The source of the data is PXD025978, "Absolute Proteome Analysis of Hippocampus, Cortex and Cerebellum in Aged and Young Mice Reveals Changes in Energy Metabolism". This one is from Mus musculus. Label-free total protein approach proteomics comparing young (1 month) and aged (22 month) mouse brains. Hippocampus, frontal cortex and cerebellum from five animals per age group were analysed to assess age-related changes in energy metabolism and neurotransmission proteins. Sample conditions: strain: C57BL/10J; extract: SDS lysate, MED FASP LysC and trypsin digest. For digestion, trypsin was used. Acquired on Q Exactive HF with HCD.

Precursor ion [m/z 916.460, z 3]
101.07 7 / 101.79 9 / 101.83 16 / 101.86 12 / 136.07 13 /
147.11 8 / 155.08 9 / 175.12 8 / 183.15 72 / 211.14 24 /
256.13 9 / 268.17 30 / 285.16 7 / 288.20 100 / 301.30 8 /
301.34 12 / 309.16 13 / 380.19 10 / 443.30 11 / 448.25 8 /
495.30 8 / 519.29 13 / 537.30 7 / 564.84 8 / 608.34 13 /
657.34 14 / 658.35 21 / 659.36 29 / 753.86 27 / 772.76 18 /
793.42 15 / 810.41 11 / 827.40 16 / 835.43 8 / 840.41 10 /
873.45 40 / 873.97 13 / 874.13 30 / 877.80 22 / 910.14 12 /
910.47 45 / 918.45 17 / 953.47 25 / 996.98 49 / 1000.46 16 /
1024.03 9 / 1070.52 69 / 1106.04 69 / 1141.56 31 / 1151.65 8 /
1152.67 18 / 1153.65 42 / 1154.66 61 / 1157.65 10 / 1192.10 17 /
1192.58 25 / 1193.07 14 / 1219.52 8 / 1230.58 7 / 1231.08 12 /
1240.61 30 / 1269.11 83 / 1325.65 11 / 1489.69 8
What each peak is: y1+ at 175.12 | y2+ at 288.20 | y6+ at 793.42 | y12++ at 753.86 | y13++ at 810.41 | y16++ at 953.47 | y17++ at 996.98 | y18++ at 1070.52 | y19++ at 1106.04 | y20++ at 1141.56 | y22++ at 1240.61 | y22+++ at 827.40 | y23++ at 1269.11 | y24++ at 1325.65 | b2+ at 211.14 | b3+ at 268.17 | b6+ at 537.30 | b7+ at 608.34 | b23++ at 1230.58 | y12-NH3+ at 1489.69 | b5-H2O+ at 448.25 | b6-H2O+ at 519.29 | a2+ at 183.15 | prec-H2O+++ at 910.47 | internal GP at 155.08 | internal GPT at 256.13 | imm Q at 101.07 | imm Y at 136.07 | b23++ iso1 at 1231.08
Candidate sequences:
1. PLGPTAAFSASQIPSEREDVQYDLR (confident)
Mods: none
Elemental formula: C120H187N33O41
Monoisotopic mass: 2746.3562 Da
Intensity explained: 58%
Source protein: Phosphatidylinositol 4-phosphate 5-kinase type-1 gamma (Pip5k1c, O70161)
Order not fixed by the main ion series: P4-T5, A10-Q12, P14-D19, V20-D23